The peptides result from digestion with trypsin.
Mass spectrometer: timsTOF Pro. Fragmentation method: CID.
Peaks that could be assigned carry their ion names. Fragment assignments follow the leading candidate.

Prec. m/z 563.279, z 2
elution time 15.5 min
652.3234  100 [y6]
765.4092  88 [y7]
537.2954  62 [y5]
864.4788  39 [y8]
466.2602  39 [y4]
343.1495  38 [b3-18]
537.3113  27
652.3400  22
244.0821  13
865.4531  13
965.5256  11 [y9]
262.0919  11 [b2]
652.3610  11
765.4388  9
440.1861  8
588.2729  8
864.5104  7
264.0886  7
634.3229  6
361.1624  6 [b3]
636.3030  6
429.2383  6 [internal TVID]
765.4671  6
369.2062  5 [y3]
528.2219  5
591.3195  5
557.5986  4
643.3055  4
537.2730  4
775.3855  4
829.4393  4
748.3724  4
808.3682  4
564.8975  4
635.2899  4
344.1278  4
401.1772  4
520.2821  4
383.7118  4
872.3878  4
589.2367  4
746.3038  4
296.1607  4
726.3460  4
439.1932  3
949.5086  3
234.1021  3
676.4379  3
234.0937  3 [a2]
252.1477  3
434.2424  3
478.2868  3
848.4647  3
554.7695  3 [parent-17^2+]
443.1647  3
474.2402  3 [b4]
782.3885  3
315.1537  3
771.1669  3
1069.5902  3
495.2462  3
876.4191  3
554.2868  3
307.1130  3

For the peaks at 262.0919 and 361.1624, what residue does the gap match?
It works out to 99.0705, which fits valine (V) (residue mass 99.0684).

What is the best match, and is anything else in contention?
C[Carbamidomethyl]TVIDAPGHR, 99%

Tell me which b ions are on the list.
b2, b3 and b4.

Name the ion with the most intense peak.
The peak at m/z 652.3234 comes from y6, that is, the last 6 residues (DAPGHR), charge 1+.